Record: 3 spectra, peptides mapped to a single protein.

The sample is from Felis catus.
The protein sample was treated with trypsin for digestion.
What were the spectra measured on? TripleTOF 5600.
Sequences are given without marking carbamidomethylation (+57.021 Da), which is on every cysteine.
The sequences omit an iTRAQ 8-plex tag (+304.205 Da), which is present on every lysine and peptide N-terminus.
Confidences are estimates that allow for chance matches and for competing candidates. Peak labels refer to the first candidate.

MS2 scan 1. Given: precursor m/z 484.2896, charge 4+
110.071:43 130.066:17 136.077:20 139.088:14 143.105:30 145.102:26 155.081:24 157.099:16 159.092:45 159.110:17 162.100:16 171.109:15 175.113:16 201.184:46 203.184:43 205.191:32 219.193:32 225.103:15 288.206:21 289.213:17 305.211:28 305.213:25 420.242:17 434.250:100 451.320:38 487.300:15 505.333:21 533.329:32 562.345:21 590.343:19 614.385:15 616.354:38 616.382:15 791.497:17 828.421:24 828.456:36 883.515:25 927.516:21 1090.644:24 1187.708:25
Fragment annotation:
m/z 434.25: b1
m/z 616.35: b3-H2O
m/z 451.32: y1
m/z 533.33: b2
m/z 305.21: tag ion
m/z 883.52: b6-H2O
m/z 1187.71: y8
m/z 1090.64: y7
m/z 505.33: a2
m/z 791.50: y4
Match: EVTIPGLEPSRK
How sure: firm

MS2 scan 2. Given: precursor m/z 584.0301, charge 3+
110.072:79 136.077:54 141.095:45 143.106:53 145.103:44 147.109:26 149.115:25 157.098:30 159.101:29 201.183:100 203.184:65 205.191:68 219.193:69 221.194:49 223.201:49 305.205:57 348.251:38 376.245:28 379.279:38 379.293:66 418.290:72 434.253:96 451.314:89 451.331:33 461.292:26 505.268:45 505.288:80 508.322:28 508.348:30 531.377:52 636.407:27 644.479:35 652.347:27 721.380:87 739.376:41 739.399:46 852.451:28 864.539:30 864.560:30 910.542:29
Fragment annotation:
m/z 451.31: y1
m/z 110.07: immonium H
m/z 418.29: b1
m/z 136.08: immonium Y
m/z 531.38: b2
m/z 508.35: y2
m/z 864.54: b5
m/z 636.41: y3
Match: LLLYGLHQGK
How sure: firm

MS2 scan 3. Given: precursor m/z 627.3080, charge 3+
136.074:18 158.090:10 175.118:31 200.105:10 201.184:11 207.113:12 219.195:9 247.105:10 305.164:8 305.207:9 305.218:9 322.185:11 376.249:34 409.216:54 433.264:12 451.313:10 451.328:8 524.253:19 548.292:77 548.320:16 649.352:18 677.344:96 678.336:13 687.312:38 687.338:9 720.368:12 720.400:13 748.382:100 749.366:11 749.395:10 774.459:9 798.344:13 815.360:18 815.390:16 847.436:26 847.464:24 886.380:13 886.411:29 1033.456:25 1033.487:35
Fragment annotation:
m/z 748.38: b5
m/z 677.34: b4
m/z 548.29: b3
m/z 409.22: y3
m/z 687.31: y5
m/z 1033.49: y8
m/z 376.25: b1
m/z 175.12: y1
m/z 886.41: y7
m/z 847.44: b6
m/z 524.25: y4
m/z 815.36: y6
m/z 136.07: immonium Y
m/z 798.34: y6-NH3
m/z 433.26: b2
m/z 322.19: y2
m/z 158.09: y1-NH3
m/z 305.16: y2-NH3
Match: AGDEAVFAQYDSFR
How sure: firm

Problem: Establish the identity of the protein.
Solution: Tenascin XB (TNXB, A0ABI7YZP1).